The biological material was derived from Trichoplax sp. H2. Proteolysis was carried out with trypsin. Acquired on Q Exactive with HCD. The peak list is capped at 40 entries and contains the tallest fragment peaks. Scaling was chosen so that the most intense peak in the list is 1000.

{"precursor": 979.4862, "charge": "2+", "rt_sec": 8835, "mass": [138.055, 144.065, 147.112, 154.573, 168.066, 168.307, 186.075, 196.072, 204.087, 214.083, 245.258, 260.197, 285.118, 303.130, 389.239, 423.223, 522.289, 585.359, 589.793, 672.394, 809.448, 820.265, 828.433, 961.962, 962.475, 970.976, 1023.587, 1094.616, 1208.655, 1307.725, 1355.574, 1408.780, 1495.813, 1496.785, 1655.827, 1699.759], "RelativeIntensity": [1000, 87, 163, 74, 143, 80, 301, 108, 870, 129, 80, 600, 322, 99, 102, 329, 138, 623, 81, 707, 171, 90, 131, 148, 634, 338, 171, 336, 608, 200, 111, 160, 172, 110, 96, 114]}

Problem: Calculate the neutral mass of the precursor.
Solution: Applying (m/z − 1.00728) × 2 yields 1956.958 Da.

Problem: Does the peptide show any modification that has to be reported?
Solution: Yes, the peptide carries carbamidomethylation on C5.

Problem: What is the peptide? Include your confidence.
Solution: GSSAC(+57.02)STVNATLHSPVELK
Assignment confidence: 99%

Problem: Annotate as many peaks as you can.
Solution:
* 672.394 = y6
* 585.359 = y5
* 1208.655 = y11
* 260.197 = y2
* 970.976 = prec-17^2
* 1094.616 = y10
* 285.118 = b4-18
* 1307.725 = y12
* 1495.813 = y14
* 809.448 = y7
* 1023.587 = y9
* 147.112 = y1
* 1408.780 = y13
* 828.433 = y15^2
* 214.083 = b3-18
* 1355.574 = b14-18
* 389.239 = y3
* 303.130 = b4
* 1655.827 = y15

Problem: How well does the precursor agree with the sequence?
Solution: A theoretical m/z of 979.4860 puts the error at +0.2 ppm.

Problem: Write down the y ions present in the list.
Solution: y1, y2, y3, y5, y6, y7, y9, y10, y11, y12, y13, y14 and y15.

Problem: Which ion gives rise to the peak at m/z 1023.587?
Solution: Identity of m/z 1023.587: y9 - the last 9 residues (TLHSPVELK), charge 1+.

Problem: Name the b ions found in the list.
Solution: b4.